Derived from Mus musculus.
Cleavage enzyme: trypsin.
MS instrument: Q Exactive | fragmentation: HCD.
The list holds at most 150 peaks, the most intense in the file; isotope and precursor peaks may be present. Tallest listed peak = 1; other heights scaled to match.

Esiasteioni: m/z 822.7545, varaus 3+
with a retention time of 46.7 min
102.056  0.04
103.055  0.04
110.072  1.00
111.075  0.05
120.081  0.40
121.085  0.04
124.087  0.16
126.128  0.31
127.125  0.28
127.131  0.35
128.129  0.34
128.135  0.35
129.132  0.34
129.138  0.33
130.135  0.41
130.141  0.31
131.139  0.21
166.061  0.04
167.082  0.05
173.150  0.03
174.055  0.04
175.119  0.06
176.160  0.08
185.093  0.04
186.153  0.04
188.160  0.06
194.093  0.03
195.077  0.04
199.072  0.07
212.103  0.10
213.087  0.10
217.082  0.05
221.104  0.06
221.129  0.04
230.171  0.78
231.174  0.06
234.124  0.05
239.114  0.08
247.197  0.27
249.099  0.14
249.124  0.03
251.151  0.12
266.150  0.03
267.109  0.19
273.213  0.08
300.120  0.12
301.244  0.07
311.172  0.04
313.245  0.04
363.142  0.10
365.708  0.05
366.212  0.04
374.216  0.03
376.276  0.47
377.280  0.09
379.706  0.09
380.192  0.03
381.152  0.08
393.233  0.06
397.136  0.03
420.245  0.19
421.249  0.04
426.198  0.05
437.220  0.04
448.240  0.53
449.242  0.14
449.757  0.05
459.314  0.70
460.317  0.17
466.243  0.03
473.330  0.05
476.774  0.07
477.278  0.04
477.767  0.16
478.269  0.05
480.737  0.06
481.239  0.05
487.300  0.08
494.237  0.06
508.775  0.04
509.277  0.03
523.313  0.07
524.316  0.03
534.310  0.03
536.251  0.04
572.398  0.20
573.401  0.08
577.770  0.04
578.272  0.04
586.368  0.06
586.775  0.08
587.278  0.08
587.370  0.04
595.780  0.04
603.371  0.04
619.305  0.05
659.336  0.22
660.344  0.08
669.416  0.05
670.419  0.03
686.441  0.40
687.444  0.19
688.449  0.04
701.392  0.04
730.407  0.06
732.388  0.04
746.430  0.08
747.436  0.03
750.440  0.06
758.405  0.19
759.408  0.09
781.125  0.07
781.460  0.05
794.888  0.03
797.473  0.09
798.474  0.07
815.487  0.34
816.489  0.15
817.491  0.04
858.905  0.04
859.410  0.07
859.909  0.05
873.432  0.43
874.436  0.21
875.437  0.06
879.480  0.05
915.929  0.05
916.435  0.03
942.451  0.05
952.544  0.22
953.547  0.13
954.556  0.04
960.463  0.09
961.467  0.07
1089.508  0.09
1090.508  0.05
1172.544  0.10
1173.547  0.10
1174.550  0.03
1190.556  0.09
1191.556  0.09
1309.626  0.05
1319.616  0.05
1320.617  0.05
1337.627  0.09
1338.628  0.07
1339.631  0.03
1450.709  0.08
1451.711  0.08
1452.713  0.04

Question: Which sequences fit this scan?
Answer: [TMT6plex]-W[Dioxidation]PNVDSETFLHENIM[Oxidation]K[TMT6plex] (90%)

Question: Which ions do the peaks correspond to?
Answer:
  102.056 imm E
  110.072 imm H
  111.075 imm H+i
  120.081 imm F
  121.085 imm F+i
  126.128 reporter ion
  127.125 reporter ion
  127.131 reporter ion
  128.129 reporter ion
  128.135 reporter ion
  129.132 reporter ion
  129.138 reporter ion
  130.135 reporter ion
  130.141 reporter ion
  131.139 reporter ion
  230.171 cleaved tag
  231.174 cleaved tag+i
  311.172 internal-PNV
  363.142 internal-HEN-H2O
  376.276 y1
  377.280 y1+i
  380.192 internal-LHE
  381.152 internal-HEN
  420.245 a1
  421.249 a1+i
  426.198 internal-PNVD
  448.240 b1
  449.242 b1+i
  459.314 y2-CH4SO
  460.317 y2-CH4SO+i
  476.774 y6-CH4SO²⁺
  477.278 y6-CH4SO²⁺+i
  494.237 internal-LHEN
  508.775 y6²⁺
  509.277 y6²⁺+i
  523.313 y2
  524.316 y2+i
  572.398 y3-CH4SO
  573.401 y3-CH4SO+i
  659.336 b3
  660.344 b3+i
  686.441 y4-CH4SO
  687.444 y4-CH4SO+i
  688.449 y4-CH4SO+2i
  730.407 a4
  750.440 y4
  758.405 b4
  759.408 b4+i
  815.487 y5-CH4SO
  816.489 y5-CH4SO+i
  817.491 y5-CH4SO+2i
  858.905 b12²⁺
  859.410 b12²⁺+i
  859.909 b12²⁺+2i
  873.432 b5
  874.436 b5+i
  875.437 b5+2i
  879.480 y5
  915.929 b13²⁺
  916.435 b13²⁺+i
  942.451 b6-H2O
  952.544 y6-CH4SO
  953.547 y6-CH4SO+i
  954.556 y6-CH4SO+2i
  960.463 b6
  961.467 b6+i
  1089.508 b7
  1090.508 b7+i
  1172.544 b8-H2O
  1173.547 b8-H2O+i
  1174.550 b8-H2O+2i
  1190.556 b8
  1191.556 b8+i
  1309.626 a9
  1319.616 b9-H2O
  1320.617 b9-H2O+i
  1337.627 b9
  1338.628 b9+i
  1339.631 b9+2i
  1450.709 b10
  1451.711 b10+i
  1452.713 b10+2i

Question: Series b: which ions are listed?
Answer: b1, b3, b4, b5, b6, b7, b8, b9, b10, b12 and b13.

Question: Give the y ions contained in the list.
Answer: y1, y2, y4, y5 and y6.

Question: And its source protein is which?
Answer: F-box only protein 40 (Fbxo40, P62932), residues 102 to 117.

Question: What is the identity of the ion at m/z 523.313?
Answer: Assignment for m/z 523.313: y2, i.e. the last 2 residues (MK), charge 1+.